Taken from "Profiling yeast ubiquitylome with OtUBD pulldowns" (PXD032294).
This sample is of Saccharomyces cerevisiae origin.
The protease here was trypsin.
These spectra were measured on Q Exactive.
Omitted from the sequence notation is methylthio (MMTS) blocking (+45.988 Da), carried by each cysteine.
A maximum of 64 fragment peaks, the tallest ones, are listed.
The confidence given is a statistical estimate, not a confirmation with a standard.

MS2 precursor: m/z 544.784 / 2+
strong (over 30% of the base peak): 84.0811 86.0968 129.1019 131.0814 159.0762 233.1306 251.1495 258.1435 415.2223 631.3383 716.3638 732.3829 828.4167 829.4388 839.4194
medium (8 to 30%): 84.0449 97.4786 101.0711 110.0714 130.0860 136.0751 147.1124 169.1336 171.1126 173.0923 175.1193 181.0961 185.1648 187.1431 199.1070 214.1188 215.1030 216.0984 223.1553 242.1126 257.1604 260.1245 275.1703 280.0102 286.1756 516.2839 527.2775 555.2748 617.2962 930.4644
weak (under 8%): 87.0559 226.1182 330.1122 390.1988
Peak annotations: y1 147.1124, y2 275.1703, y3 390.1988, y5 631.3383, y6 732.3829, y7 829.4388, y7^2+ 415.2223, b2 159.0762, b3 260.1245, y1-18 129.1019, y1-17 130.0860, y2-18 257.1604, y2-17 258.1435, b3-18 242.1126, a2 131.0814, int TP-28 171.1126, int AT 173.0923, int TP-18 181.0961, int TP 199.1070, int PTLQD 555.2748, Imm-Q-17 84.0449, Imm-K-17 84.0811, Imm-L/I 86.0968, Imm-Q 101.0711
Possible identities:
  SATPTLQDQK | 99%
Mods: none | Molecular formula: C45H77N13O18 | Theoretical neutral mass: 1087.5510 Da | Matched intensity: 63% | From protein: Proteasome activator BLM10 (BLM10, P43583) | Location: 62-71 | Taxon: Saccharomyces cerevisiae | Measured neutral mass: 1087.553 Da